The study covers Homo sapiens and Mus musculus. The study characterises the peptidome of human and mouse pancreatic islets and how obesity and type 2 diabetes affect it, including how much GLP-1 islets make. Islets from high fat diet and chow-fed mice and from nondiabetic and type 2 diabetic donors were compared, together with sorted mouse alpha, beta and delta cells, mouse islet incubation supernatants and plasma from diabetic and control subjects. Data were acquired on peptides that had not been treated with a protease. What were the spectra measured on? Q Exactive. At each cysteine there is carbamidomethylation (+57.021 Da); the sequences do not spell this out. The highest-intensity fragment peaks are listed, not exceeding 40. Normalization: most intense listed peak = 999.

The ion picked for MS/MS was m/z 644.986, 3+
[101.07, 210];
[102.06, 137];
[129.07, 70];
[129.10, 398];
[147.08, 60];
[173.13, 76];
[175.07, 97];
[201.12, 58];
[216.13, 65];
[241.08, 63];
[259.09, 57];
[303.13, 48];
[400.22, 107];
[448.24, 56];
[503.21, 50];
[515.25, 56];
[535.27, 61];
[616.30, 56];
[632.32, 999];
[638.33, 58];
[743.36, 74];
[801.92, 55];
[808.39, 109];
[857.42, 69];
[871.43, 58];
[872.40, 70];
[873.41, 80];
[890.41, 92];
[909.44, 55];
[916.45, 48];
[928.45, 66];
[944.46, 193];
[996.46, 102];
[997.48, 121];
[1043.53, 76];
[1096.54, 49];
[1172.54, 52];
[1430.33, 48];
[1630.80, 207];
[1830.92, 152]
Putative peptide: SSQAELKEAVEEPSSKDV
Confidence: 0.99
PTMs: none
Explained intensity: 66%
Backbone bonds with an ion: 10 of 17
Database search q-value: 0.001
Protein match: Chromogranin-A (CHGA, P10645)
Position in protein: 112-129
Labelled peaks:
[101.07, 210] imm(Q);
[102.06, 137] imm(E);
[129.07, 70] n/a;
[129.10, 398] n/a;
[147.08, 60] a2;
[173.13, 76] n/a;
[175.07, 97] b2;
[201.12, 58] n/a;
[216.13, 65] SK internal;
[241.08, 63] EE-18 internal;
[259.09, 57] EE internal;
[303.13, 48] b3;
[400.22, 107] PSSK internal;
[448.24, 56] y4;
[503.21, 50] b5;
[515.25, 56] PSSKD internal;
[535.27, 61] y5;
[616.30, 56] b6;
[632.32, 999] y6;
[638.33, 58] n/a;
[743.36, 74] b14^2;
[801.92, 55] n/a;
[808.39, 109] n/a;
[857.42, 69] n/a;
[871.43, 58] y16-17^2;
[872.40, 70] y8-18;
[873.41, 80] b8;
[890.41, 92] y8;
[909.44, 55] n/a;
[916.45, 48] n/a;
[928.45, 66] n/a;
[944.46, 193] b9;
[996.46, 102] n/a;
[997.48, 121] n/a;
[1043.53, 76] b10;
[1096.54, 49] n/a;
[1172.54, 52] y11-17;
[1430.33, 48] n/a;
[1630.80, 207] y15;
[1830.92, 152] n/a